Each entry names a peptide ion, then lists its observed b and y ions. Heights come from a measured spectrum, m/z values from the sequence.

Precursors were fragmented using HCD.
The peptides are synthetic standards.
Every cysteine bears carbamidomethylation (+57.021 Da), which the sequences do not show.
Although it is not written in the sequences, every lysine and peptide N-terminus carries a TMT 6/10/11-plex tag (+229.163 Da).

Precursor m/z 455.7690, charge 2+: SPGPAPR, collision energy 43
1) 175.1190 [31.0%] y1
2) 272.1717 [24.0%] y2
3) 317.2022 [57.0%] b1
4) 440.2616 [15.0%] y4
5) 471.2765 [100.0%] b3
6) 497.2831 [12.0%] y5
7) 594.3358 [50.0%] y6
8) 639.3663 [31.0%] b5

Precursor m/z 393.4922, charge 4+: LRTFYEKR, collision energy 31
1) 175.1190 [52.0%] y1
2) 250.1813 [19.0%] b2++
3) 266.6920 [100.0%] y2++
4) 300.7052 [4.0%] b3++
5) 331.2133 [11.0%] y3++
6) 343.2543 [13.0%] b1
7) 374.2394 [16.0%] b4++
8) 410.2382 [3.0%] y7+++
9) 412.7450 [61.0%] y4++
10) 455.7710 [20.0%] b5++
11) 466.2833 [42.0%] b7+++
12) 486.2792 [40.0%] y5++
13) 520.2924 [56.0%] b6++
14) 536.8030 [27.0%] y6++

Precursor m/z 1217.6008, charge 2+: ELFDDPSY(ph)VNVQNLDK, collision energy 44
1) 359.2128 [100.0%] b1
2) 376.2757 [73.0%] y1
3) 472.2969 [42.0%] b2
4) 491.3027 [15.0%] y2
5) 604.3867 [11.0%] y3
6) 619.3653 [17.0%] b3
7) 718.4297 [14.0%] y4
8) 734.3922 [51.0%] b4
9) 846.4882 [8.0%] y5
10) 849.4192 [75.0%] b5
11) 945.5566 [5.0%] y6
12) 1033.5039 [3.0%] b7
13) 1059.5996 [4.0%] y7

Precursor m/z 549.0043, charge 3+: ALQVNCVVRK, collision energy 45
1) 301.2073 [50.8%] b1
2) 365.7605 [3.3%] y4++
3) 376.2757 [55.8%] y1
4) 414.2914 [57.4%] b2
5) 445.7758 [3.3%] y5++
6) 502.7973 [1.6%] y6++
7) 532.3768 [3.3%] y2
8) 542.3500 [100.0%] b3
9) 552.3315 [3.3%] y7++
10) 616.3608 [8.2%] y8++
11) 631.4453 [3.3%] y3
12) 635.3686 [1.6%] b9++
13) 641.4184 [34.4%] b4
14) 672.9028 [9.8%] y9++
15) 730.5137 [1.6%] y4
16) 755.4613 [26.2%] b5
17) 890.5443 [4.9%] y5
18) 915.4919 [11.5%] b6
19) 1004.5873 [13.1%] y6
20) 1014.5604 [3.3%] b7
21) 1103.6556 [11.5%] y7
22) 1113.6288 [6.6%] b8
23) 1231.7142 [6.6%] y8

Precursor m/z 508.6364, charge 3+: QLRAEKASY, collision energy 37
1) 182.0812 [98.1%] y1
2) 269.1132 [62.3%] y2
3) 314.2106 [54.7%] b3++
4) 358.2288 [100.0%] b1
5) 414.2505 [60.4%] b5++
6) 471.3128 [73.6%] b2
7) 583.8402 [62.3%] y8++
8) 697.4082 [92.4%] y4
9) 826.4508 [30.2%] y5
10) 827.4937 [41.5%] b5
11) 897.4879 [73.6%] y6

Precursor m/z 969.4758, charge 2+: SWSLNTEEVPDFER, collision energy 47
1) 175.1190 [100.0%] y1
2) 304.1616 [11.0%] y2
3) 317.2022 [84.0%] b1
4) 451.2299 [80.0%] y3
5) 503.2816 [30.0%] b2
6) 566.2569 [3.0%] y4
7) 590.3136 [44.0%] b3
8) 663.3097 [13.0%] y5
9) 703.3976 [16.0%] b4
10) 762.3781 [7.0%] y6
11) 817.4406 [16.0%] b5
12) 891.4207 [2.0%] y7
13) 918.4882 [4.0%] b6
14) 1047.5309 [5.0%] b7
15) 1176.5735 [2.0%] b8

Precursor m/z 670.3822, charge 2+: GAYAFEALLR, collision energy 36
1) 175.1190 [100.0%] y1
2) 287.1917 [11.0%] b1
3) 288.2030 [7.0%] y2
4) 358.2288 [17.0%] b2
5) 401.2871 [4.0%] y3
6) 472.3242 [32.0%] y4
7) 521.2921 [14.0%] b3
8) 592.3292 [31.0%] b4
9) 601.3668 [3.0%] y5
10) 739.3976 [21.0%] b5
11) 748.4352 [6.0%] y6
12) 819.4723 [8.0%] y7
13) 868.4402 [26.0%] b6
14) 939.4774 [30.0%] b7
15) 982.5356 [4.0%] y8
16) 1052.5614 [12.0%] b8
17) 1053.5728 [14.0%] y9
18) 1165.6455 [5.0%] b9

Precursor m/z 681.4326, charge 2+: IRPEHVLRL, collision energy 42
1) 288.2030 [21.2%] y2
2) 343.2543 [30.3%] b1
3) 363.2290 [30.3%] b4++
4) 401.2871 [8.1%] y3
5) 431.7585 [100.0%] b5++
6) 432.2585 [32.3%] y7++
7) 481.2927 [80.8%] b6++
8) 499.3554 [29.3%] b2
9) 500.3555 [15.1%] y4
10) 537.8347 [48.5%] b7++
11) 615.8853 [33.3%] b8++
12) 637.4144 [43.4%] y5
13) 725.4507 [36.4%] b4
14) 862.5096 [34.4%] b5
15) 863.5098 [57.6%] y7
16) 961.5781 [16.2%] b6
17) 1074.6621 [35.4%] b7

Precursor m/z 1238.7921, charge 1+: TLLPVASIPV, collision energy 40
1) 215.1390 [5.0%] y2
2) 331.2179 [74.0%] b1
3) 444.3019 [100.0%] b2
4) 557.3860 [60.0%] b3
5) 654.4388 [4.0%] b4
6) 753.5072 [7.0%] b5
7) 824.5443 [4.0%] b6
8) 911.5764 [2.0%] b7

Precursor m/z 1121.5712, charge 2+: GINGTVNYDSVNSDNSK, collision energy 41
1) 287.1917 [100.0%] b1
2) 376.2757 [39.0%] y1
3) 400.2757 [40.0%] b2
4) 463.3078 [27.0%] y2
5) 514.3187 [43.0%] b3
6) 571.3401 [34.0%] b4
7) 577.3507 [33.0%] y3
8) 672.3878 [47.0%] b5
9) 692.3776 [7.0%] y4
10) 771.4562 [15.0%] b6
11) 779.4097 [8.0%] y5
12) 885.4991 [20.0%] b7
13) 893.4526 [8.0%] y6
14) 992.5210 [2.0%] y7
15) 1048.5625 [3.0%] b8
16) 1079.5530 [5.0%] y8
17) 1163.5895 [12.0%] b9